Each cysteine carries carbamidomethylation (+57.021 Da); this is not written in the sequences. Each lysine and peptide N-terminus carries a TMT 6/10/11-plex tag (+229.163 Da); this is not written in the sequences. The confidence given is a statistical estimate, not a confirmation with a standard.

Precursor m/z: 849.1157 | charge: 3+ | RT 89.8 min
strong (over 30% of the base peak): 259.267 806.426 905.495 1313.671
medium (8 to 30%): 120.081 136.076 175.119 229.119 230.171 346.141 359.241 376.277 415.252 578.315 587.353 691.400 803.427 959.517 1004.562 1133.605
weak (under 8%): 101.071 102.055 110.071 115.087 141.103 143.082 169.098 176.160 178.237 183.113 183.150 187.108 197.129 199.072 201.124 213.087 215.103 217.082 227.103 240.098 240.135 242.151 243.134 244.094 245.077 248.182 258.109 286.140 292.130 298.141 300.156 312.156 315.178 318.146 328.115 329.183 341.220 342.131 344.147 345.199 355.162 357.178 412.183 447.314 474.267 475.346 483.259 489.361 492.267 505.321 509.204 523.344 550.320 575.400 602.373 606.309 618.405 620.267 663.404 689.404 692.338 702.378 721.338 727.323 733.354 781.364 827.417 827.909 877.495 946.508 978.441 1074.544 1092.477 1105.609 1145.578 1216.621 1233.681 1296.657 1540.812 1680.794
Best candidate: GQYIDVVEVPAADGVTDLDALR - firm
Modified residues: only the fixed ones; Formula: C109[13C]4H182N27[15N]O38; Precursor mass error: -0.9 ppm; Matched intensity: 70%; Cleavages seen: 18 of 21; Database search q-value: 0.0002; Source protein: Probable glycine dehydrogenase (decarboxylating) subunit 1 (gcvPA, P54376); Species: Bacillus subtilis
Ion assignments: imm Q (101.071); imm E (102.055); internal-AA-28 (115.087); imm Y (136.076); internal-PA-28 (141.103); internal-AA (143.082); internal-PA (169.098); y_1 (175.119); internal-VT-18 (183.113); internal-DV-28 (187.108); internal-VP (197.129); internal-TD-18 (199.072); internal-VT (201.124); internal-DV (215.103); internal-TD (217.082); internal-ID (229.119); tag ion (230.171); internal-PAA (240.135); internal-ADG (244.094); internal-AAD (258.109); internal-QY (292.130); internal-LDA (300.156); internal-DLD (344.147); internal-PAAD (355.162); y_3 (359.241); internal-PAADG (412.183); b_2 (415.252); y_4 (474.267); a_3 (550.320); b_3 (578.315); y_5 (587.353); a_4 (663.404); b_4 (691.400); y_6 (702.378); y_7 (803.427); b_5 (806.426); a_6 (877.495); b_6 (905.495); y_9 (959.517); b_7 (1004.562); y_10 (1074.544); a_8 (1105.609); b_8 (1133.605); y_11 (1145.578); y_12 (1216.621); y_13-17 (1296.657); y_13 (1313.671)

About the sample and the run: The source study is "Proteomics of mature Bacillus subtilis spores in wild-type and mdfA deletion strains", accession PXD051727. Biological source: Bacillus subtilis PY79. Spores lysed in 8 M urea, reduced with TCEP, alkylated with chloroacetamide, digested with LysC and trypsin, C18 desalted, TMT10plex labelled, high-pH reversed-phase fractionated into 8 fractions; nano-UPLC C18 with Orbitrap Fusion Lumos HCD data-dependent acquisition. Conditions of this sample: strain: PY79; material: mature spores; extract: high pH reversed-phase peptide fraction; fraction: 1. Digestion of the proteins employed trypsin.